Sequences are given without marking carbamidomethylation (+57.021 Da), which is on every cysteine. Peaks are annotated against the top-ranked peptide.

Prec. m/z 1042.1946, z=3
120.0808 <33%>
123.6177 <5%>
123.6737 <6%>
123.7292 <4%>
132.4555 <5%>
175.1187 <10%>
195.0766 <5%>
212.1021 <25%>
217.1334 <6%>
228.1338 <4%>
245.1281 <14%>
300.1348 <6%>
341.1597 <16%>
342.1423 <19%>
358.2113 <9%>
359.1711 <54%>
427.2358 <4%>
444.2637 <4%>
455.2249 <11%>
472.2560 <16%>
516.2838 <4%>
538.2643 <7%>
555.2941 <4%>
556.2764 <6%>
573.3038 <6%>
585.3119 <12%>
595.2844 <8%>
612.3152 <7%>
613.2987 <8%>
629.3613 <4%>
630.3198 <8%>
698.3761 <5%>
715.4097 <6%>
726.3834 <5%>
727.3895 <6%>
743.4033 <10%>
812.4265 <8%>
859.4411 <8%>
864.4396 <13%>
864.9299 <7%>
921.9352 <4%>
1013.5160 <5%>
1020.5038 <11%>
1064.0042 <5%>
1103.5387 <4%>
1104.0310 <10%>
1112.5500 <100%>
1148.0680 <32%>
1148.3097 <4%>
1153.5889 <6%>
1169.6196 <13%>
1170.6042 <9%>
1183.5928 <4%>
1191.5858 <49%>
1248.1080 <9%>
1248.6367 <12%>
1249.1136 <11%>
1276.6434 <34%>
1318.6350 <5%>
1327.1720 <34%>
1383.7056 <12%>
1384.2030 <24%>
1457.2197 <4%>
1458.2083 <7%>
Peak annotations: 175.12 = y1+ +R, 859.44 = y7+, 1169.62 = y10+ +PGR, 585.31 = y10++, 864.44 = y16++, 1020.50 = y19++ +PTN, 1064.00 = y20++ +S, 1112.55 = y21++ +P, 1148.07 = y22++ +A, 1191.59 = y23++ +S, 1248.11 = y24++ +L, 1276.64 = y25++ +G, 1327.17 = y26++ +T, 1383.71 = y27++ +L, 1457.22 = y28++ +F, 212.10 = b2+ +NP, 359.17 = b3+ +F, 472.26 = b4+ +L, 573.30 = b5+ +T, 630.32 = b6+ +G, 743.40 = b7+ +L, 1103.54 = y21-H2O++, 1104.03 = y21-NH3++, 1318.64 = y26-NH3++, 195.08 = b2-NH3+, 341.16 = b3-H2O+, 342.14 = b3-NH3+, 455.22 = b4-NH3+, 555.29 = b5-H2O+, 556.28 = b5-NH3+, 612.32 = b6-H2O+, 613.30 = b6-NH3+, 726.38 = b7-NH3+, 812.43 = b8-H2O+, 444.26 = a4+, 715.41 = a7+, 217.13 = int PF-CO, 228.13 = int LN, 245.13 = int PF, 358.21 = int PFL, 516.28 = int PFLTG, 629.36 = int PFLTGL, 120.08 = Imm-F, 1384.20 = y27++ 13C
Peptide call: NPFLTGLSAPSPTNPFGAGEPGRPTLNQMR (0.90)
Modifications: none
Formula: C137H214N40O42S
Protein: Epsin-3 (EPN3, Q9H201)
Taxon: Homo sapiens
Neutral mass: 3123.562 Da
Residues whose order the peaks leave open: N1-P2, P12-N14, P15-E20, P21-R23, P24-M29

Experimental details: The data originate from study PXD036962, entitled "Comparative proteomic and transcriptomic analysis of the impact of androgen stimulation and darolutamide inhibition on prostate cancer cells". organism=Homo sapiens. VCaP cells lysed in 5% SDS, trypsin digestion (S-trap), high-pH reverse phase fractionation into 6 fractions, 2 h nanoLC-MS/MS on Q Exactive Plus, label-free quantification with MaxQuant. Sample conditions: strain: VCaP; material: prostate cancer cell line. The proteins underwent trypsin digestion. Measured on Q Exactive Plus (HCD).